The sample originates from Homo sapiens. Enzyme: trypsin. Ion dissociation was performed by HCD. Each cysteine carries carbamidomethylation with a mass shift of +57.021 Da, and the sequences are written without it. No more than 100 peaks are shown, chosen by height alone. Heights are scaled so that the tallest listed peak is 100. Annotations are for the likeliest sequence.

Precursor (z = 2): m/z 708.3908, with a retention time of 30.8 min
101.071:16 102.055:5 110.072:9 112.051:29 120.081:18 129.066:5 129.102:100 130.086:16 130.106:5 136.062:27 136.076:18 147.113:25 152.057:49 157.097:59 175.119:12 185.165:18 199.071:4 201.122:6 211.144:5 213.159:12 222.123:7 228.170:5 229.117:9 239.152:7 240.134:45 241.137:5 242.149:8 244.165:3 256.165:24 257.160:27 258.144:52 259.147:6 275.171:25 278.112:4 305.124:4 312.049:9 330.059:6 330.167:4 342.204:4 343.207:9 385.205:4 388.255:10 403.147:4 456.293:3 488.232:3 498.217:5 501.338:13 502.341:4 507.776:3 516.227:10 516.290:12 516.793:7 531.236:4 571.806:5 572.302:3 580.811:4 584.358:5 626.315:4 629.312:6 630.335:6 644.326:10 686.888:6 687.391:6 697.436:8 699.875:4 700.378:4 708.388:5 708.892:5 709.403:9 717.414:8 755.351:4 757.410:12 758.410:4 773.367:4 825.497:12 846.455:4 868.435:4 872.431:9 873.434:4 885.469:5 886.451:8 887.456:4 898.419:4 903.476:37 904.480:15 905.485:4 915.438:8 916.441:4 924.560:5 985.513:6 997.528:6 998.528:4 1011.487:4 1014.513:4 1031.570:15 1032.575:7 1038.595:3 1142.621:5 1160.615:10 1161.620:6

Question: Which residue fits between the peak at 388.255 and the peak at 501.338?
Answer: The separation is 113.083, consistent with leucine or isoleucine (L/I) at residue mass 113.084.

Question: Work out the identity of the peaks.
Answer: y1 = 147.113 | y2 = 275.171 | y3 = 388.255 | y4 = 501.338 | y6 = 717.414 | y7 = 846.455 | y8 = 903.476 | y9 = 1031.570 | y9++ = 516.290 | y10 = 1160.615 | y10++ = 580.811 | b1 = 157.097 | b2 = 256.165 | b3 = 385.205 | b8 = 915.438 | y1-NH3 = 130.086 | y2-H2O = 257.160 | y2-NH3 = 258.144 | y8-H2O = 885.469 | y8-NH3 = 886.451 | y9-NH3++ = 507.776 | y10-H2O++ = 571.806 | b8-NH3 = 898.419 | b9-NH3 = 1011.487 | a1 = 129.102 | a2 = 228.170 | p-NH3++ = 699.875 | p++ = 708.388 | internal VE-CO = 201.122 | internal VE = 229.117 | internal IQ = 242.149 | internal TDL = 330.167 | internal DLI = 342.204 | internal GETD = 403.147 | imm(Q) = 101.071 | imm(E) = 102.055 | a1 isotope = 130.106 | y2-NH3 isotope = 259.147 | y4 isotope = 502.341 | y9++ isotope = 516.793 | p-NH3++ isotope = 700.378 | p++ isotope = 708.892 | y8-NH3 isotope = 887.456 | y8 isotope = 904.480 | y8 2nd isotope = 905.485 | b8 isotope = 916.441 | y9 isotope = 1032.575 | y10 isotope = 1161.620

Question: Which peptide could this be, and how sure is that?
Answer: (carb)-LVEKGETDLIQK
Reliability: secure

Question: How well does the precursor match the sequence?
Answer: Theoretical m/z = 708.3907, thus error = +0.2 ppm.

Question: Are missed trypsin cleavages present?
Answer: 1: after K4.